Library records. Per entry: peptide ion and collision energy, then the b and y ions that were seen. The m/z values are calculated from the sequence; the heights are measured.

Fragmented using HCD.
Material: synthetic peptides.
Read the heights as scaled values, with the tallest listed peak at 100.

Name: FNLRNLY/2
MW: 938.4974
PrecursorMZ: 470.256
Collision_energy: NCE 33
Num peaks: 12
182.081 89 y1+
262.119 31 b2+
295.165 6 y2+
323.177 7 b5++
375.203 2 b3+
379.719 3 b6++
531.304 15 b4+
565.309 34 y4+
645.347 57 b5+
678.393 100 y5+
758.431 29 b6+
792.436 96 y6+

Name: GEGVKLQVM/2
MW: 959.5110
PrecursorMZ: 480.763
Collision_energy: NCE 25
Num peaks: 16
150.058 93 y1+
187.071 41 b2+
244.093 9 b3+
249.127 39 y2+
343.161 8 b4+
356.703 18 b7++
377.185 2 y3+
406.237 4 b8++
471.256 3 b5+
490.269 2 y4+
584.340 6 b6+
618.364 24 y5+
712.399 100 b7+
717.433 6 y6+
774.454 69 y7+
811.467 95 b8+

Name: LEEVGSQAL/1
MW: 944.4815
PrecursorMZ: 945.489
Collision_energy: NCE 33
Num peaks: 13
132.102 9 y1+
203.139 3 y2+
243.134 72 b2+
331.198 7 y3+
372.177 100 b3+
418.230 3 y4+
471.245 15 b4+
475.251 3 y5+
528.266 8 b5+
574.320 7 y6+
615.298 5 b6+
743.357 9 b7+
814.394 11 b8+

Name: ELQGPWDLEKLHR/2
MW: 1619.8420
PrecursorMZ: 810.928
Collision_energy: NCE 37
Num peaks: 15
175.119 74 y1+
243.134 14 b2+
312.178 38 y2+
425.262 36 y3+
548.799 13 y8++
553.357 48 y4+
597.325 23 y9++
625.836 28 y10++
682.399 44 y5+
795.484 79 y6+
910.510 69 y7+
1096.590 39 y8+
1193.643 55 y9+
1250.664 100 y10+
1378.723 8 y11+

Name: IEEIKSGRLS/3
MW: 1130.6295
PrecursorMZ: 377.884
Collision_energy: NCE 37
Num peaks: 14
106.050 2 y1+
219.134 3 y2+
243.134 8 b2+
324.195 10 y6++
372.177 2 b3+
375.235 2 y3+
380.737 2 y7++
432.257 24 y4+
457.259 1 b8++
509.780 2 y9++
519.289 100 y5+
647.383 52 y6+
760.468 13 y7+
889.510 1 y8+

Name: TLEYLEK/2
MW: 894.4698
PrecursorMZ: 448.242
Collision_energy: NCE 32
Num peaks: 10
147.113 19 y1+
215.139 41 b2+
276.155 39 y2+
344.182 5 b3+
389.239 32 y3+
397.718 2 y6++
507.245 3 b4+
552.303 38 y4+
681.345 100 y5+
794.429 20 y6+

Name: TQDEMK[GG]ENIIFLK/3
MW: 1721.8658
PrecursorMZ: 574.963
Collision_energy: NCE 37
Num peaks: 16
147.113 78 y1+
230.114 53 b2+
260.197 74 y2+
345.140 23 b3+
374.242 24 y6++
407.265 100 y3+
474.183 23 b4+
520.349 70 y4+
559.832 6 y8++
605.224 7 b5+
633.433 25 y5+
747.476 28 y6+
876.519 42 y7+
976.404 5 b7+
1118.657 8 y8+
1249.697 3 y9+

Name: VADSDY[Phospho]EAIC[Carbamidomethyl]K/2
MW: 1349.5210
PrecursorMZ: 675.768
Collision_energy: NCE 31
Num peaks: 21
147.113 18 y1+
171.113 65 b2+
286.140 28 b3+
307.143 100 y2+
373.172 3 b4+
420.228 31 y3+
488.199 2 b5+
489.686 7 y7++
491.265 30 y4+
533.202 28 y8++
590.715 10 y9++
620.307 23 y5+
626.234 9 y10++
731.228 2 b6+
860.271 3 b7+
863.337 37 y6+
931.308 4 b8+
978.364 39 y7+
1065.396 56 y8+
1180.423 81 y9+
1251.460 30 y10+

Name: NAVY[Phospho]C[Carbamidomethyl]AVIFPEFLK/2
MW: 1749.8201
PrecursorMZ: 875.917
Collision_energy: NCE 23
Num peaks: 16
147.113 5 y1+
186.087 18 b2+
285.156 48 b3+
528.185 18 b4+
633.361 69 y5+
688.216 6 b5+
759.253 20 b6+
780.429 100 y6+
783.377 7 y12++
858.322 39 b7+
893.513 59 y7+
971.406 29 b8+
992.582 30 y8+
1063.619 18 y9+
1223.649 33 y10+
1466.679 45 y11+

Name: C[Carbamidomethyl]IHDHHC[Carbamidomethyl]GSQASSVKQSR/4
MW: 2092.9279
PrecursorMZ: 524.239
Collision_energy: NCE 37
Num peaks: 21
175.119 21 y1+
262.151 28 y2+
352.706 20 y6++
390.210 82 y3+
411.181 18 b3+
431.741 13 y8++
509.193 24 b8++
518.305 100 y4+
526.208 29 b4+
567.797 20 y11++
607.612 20 y16+++
616.738 24 b10++
617.373 29 y5+
647.812 21 y12++
652.256 13 b11++
663.267 18 b5+
704.405 61 y6+
716.341 19 y13++
791.437 60 y7+
862.474 40 y8+
990.533 13 y9+

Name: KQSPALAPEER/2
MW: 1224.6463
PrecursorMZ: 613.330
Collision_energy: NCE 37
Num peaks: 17
175.119 27 y1+
257.161 23 b2+
304.162 39 y2+
344.193 18 b3+
433.204 1 y3+
441.246 1 b4+
441.738 7 y8++
530.257 38 y4+
601.294 31 y5+
625.367 1 b6+
696.404 2 b7+
714.378 18 y6+
785.415 16 y7+
882.468 100 y8+
922.499 1 b9+
969.500 95 y9+
1097.559 22 y10+

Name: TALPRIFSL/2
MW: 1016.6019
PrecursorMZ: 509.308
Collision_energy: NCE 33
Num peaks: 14
132.102 7 y1+
173.092 47 b2+
219.134 9 y2+
286.176 4 b3+
366.724 4 y6++
423.266 2 y7++
539.330 2 b5+
635.388 3 y5+
652.414 2 b6+
732.440 100 y6+
799.482 5 b7+
845.524 26 y7+
886.515 3 b8+
916.561 5 y8+

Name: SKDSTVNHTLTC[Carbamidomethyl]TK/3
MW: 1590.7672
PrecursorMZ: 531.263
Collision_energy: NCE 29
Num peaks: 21
147.113 6 y1+
216.134 20 b2+
248.160 6 y2+
331.161 8 b3+
408.191 6 y3+
430.718 8 y7++
435.209 7 b8++
485.733 5 b9++
487.740 8 y8++
509.239 12 y4+
537.274 4 y9++
587.798 8 y10++
618.309 2 b6+
622.323 24 y5+
631.314 22 y11++
688.827 100 y12++
723.371 24 y6+
732.352 8 b7+
860.429 8 y7+
974.472 10 y8+
1073.541 2 y9+